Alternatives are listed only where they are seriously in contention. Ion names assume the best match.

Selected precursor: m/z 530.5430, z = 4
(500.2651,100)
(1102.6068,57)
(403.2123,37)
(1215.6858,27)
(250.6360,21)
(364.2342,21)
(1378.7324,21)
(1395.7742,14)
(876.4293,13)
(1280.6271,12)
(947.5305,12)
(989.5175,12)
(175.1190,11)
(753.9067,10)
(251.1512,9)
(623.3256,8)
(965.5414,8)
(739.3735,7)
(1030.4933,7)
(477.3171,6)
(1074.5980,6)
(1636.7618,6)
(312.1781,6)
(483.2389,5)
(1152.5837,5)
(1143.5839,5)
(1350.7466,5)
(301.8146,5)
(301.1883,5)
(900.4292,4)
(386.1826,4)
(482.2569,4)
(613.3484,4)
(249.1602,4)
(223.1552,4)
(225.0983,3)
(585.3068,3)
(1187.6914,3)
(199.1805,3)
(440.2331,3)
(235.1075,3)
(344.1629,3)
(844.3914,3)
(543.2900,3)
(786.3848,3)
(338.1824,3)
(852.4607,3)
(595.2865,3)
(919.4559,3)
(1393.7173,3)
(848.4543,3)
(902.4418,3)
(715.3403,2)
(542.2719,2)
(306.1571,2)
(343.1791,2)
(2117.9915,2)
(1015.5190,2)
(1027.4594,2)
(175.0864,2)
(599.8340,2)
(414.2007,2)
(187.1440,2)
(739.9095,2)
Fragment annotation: {"y(1) +R": 175.12, "y(2) +M": 306.16, "y(3) +P": 403.21, "y(4) +P": 500.27, "y(4)^2+": 250.64, "y(5) +I": 613.35, "b(3) +ILH": 364.23, "b(4) +I": 477.32, "b(9)": 965.54, "b(10) +H": 1102.61, "b(11) +I": 1215.69, "b(13)^2+ +YQ": 753.91, "y(3)-NH3": 386.18, "y(4)-H2O": 482.26, "y(4)-NH3": 483.24, "b(8)-H2O": 848.45, "b(9)-H2O": 947.53, "b(10)-NH3^2+": 543.29, "b(11)-NH3^2+": 599.83, "a(2)": 199.18, "a(10)": 1074.60, "a(11)": 1187.69, "int. LH-CO": 223.16, "int. LH": 251.15, "int. HIYQ": 542.27}
Putative IDs:
- ILHITNSSVHIYQIPPMR	99%
Mods: none | Source protein: NECAP PHear domain-containing protein (SMACR_01797, A0A8S9A892) | Taxon: Sordaria macrospora | Measured neutral mass: 2118.143 Da | Residues the ladder does not order: I1-H3, T5-V9, Y12-Q13
Apparently also in the isolation window: SHIVDYEVYINYPVDHR (4+), giving b(2) 225.10, y(2) 312.18, b(3) 338.18, y(5) 623.33, b(6) 715.34, y(6) 786.38, y(7) 900.43

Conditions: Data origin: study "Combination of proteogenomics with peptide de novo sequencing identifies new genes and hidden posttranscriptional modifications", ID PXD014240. organism=Sordaria macrospora. The sample: strain: R19027 (wild type); genotype: wild type; genome: PRJNA391581; material: mycelium; time: 7 days; medium: BMM liquid medium; method: trypsin digestion, pH 8. The digesting enzyme was trypsin.